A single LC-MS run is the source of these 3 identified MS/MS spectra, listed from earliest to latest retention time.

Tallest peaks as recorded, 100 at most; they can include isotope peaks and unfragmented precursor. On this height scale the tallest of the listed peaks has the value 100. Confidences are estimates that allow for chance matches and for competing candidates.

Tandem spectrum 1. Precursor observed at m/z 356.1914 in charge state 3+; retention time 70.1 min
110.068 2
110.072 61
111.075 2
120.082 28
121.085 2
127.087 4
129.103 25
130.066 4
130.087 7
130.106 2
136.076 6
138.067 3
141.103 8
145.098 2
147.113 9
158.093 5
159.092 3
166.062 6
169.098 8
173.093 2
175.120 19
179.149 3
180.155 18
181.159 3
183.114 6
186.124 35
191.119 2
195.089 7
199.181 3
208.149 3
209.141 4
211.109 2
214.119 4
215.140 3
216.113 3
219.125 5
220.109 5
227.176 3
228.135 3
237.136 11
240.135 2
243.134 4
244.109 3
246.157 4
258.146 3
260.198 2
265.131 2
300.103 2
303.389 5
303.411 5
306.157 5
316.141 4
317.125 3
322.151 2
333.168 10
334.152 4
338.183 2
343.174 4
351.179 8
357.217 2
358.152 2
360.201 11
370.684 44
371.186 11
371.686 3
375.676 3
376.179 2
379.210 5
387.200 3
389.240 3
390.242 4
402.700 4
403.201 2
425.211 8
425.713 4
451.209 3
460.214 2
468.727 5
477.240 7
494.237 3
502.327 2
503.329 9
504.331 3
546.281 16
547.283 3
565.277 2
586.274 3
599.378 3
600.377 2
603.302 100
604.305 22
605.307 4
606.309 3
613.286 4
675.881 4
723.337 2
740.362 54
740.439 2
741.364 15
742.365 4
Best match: INVHGWNAR (confident)
Formula: C47H71N17O12
Mass error: +5.2 ppm
Cleavages seen: 8 of 8
Neutral mass: 1065.552 Da
Peak labels:
mz,ion
603.302,y(5)
110.072,Imm-H
740.362,y(6)
370.684,y(6) 2+
186.124,internal-NV-CO
604.305,y(5) M+1
175.120,y(1)
546.281,y(4)
741.364,y(6) M+1
371.186,y(6) 2+ M+1
360.201,y(3)
237.136,internal-VH
351.179,internal-NVH
195.089,internal-HG
477.240,y(8) 2+
468.727,y(8)-NH3 2+
158.093,y(1)-NH3
214.119,internal-NV
246.157,y(2)
343.174,y(3)-NH3
605.307,y(5) M+2
742.365,y(6) M+2
209.141,internal-VH-CO
244.109,internal-GW
586.274,y(5)-NH3
371.686,y(6) 2+ M+2
547.283,y(4) M+1
606.309,y(5) M+3
228.135,b(2)
159.092,Imm-W
216.113,internal-GW-CO
723.337,y(6)-NH3
211.109,b(2)-NH3
265.131,y(4)-NH3 2+
358.152,internal-GWN
111.075,Imm-H M+1

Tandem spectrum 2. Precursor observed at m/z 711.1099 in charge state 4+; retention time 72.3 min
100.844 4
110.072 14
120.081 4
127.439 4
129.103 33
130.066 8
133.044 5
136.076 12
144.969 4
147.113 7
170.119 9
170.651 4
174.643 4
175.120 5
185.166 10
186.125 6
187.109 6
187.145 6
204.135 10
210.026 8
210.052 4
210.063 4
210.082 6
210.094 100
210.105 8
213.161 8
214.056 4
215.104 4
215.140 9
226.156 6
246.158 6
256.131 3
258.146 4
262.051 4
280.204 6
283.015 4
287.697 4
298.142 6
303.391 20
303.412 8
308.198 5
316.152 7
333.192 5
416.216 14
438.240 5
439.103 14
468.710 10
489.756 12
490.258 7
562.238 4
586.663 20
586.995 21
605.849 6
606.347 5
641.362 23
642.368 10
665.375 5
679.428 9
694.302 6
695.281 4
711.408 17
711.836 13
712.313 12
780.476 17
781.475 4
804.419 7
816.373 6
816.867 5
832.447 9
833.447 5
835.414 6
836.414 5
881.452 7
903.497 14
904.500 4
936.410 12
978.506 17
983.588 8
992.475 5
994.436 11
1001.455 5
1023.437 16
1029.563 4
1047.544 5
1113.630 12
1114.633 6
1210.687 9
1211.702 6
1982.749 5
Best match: HGPQDHESLKPASSC[+57.0215]PPIVYPKPDGK (probable)
Formula: C125H193N35O39S
Mass error: +6.7 ppm
Cleavages seen: 9 of 25
Neutral mass: 2840.410 Da
Peak labels:
mz,ion
129.103,y(1)-H2O
641.362,y(6)
110.072,Imm-H
416.216,y(4)
903.497,y(8)
1113.630,y(10)
136.076,Imm-Y
204.135,y(2)
642.368,y(6) M+1
1210.687,y(11)
804.419,y(7)
147.113,y(1)
816.373,b(15) 2+
1114.633,y(10) M+1
186.125,y(2)-H2O
187.109,y(2)-NH3
605.849,y(11) 2+
606.347,y(11) 2+ M+1
1001.455,b(9)
308.198,internal-PPI
816.867,b(15) 2+ M+1
133.044,Imm-C(cam)
438.240,internal-PKPD
904.500,y(8) M+1
256.131,internal-PAS

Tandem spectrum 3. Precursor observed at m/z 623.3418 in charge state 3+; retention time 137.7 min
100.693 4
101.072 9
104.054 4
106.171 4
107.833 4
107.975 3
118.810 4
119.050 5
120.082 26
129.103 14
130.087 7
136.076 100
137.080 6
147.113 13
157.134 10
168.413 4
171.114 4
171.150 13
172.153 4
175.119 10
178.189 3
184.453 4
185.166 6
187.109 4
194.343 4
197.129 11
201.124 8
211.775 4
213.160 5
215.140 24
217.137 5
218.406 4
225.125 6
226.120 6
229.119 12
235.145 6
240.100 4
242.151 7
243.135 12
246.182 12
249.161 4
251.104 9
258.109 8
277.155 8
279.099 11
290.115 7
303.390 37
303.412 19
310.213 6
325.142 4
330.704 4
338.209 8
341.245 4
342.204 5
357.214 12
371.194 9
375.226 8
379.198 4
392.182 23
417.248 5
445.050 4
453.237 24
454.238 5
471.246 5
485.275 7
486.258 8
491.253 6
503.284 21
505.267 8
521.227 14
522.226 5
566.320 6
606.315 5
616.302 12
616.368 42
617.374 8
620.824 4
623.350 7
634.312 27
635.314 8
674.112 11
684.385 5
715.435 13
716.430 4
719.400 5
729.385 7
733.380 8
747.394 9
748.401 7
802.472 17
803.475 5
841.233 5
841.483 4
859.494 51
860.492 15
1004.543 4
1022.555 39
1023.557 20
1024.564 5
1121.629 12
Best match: ELIDYIVYGSVIQEVK (confident)
Formula: C87H138N18O27
Mass error: +3.0 ppm
Cleavages seen: 13 of 15
Neutral mass: 1867.004 Da
Peak labels:
mz,ion
136.076,Imm-Y
859.494,y(8)
616.368,y(5)
1022.555,y(9)
634.312,b(5)
215.140,a(2)
453.237,b(4)-H2O
392.182,internal-IDY
503.284,y(4)
1023.557,y(9) M+1
802.472,y(7)
860.492,y(8) M+1
129.103,y(1)-H2O
147.113,y(1)
715.435,y(6)
246.182,y(2)
229.119,internal-ID
1121.629,y(10)
616.302,b(5)-H2O
243.135,b(2)
357.214,y(3)-H2O
279.099,internal-DY
251.104,internal-DY-CO
371.194,internal-IQE
747.394,b(6)
101.072,Imm-Q
635.314,b(5) M+1
277.155,internal-YI
375.226,y(3)
258.109,internal-QE
201.124,internal-ID-CO
617.374,y(5) M+1
486.258,y(4)-NH3
505.267,internal-LIDY
338.209,b(3)-H2O
729.385,b(6)-H2O
130.087,y(1)-NH3
485.275,y(4)-H2O
748.401,b(6) M+1
242.151,internal-IQ
491.253,internal-DYIV
185.166,internal-IV-CO
137.080,Imm-Y M+1
225.125,b(2)-H2O
471.246,b(4)
213.160,internal-IV
342.204,internal-LID
803.475,y(7) M+1
719.400,a(6)
606.315,a(5)
1024.564,y(9) M+2
454.238,b(4)-H2O M+1
1004.543,y(9)-H2O
841.483,y(8)-H2O
187.109,internal-SV
249.161,internal-YI-CO
240.100,internal-QE-H2O

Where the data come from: Sample organism: Drosophila melanogaster. Cleaved with trypsin. Fragmentation technique: HCD.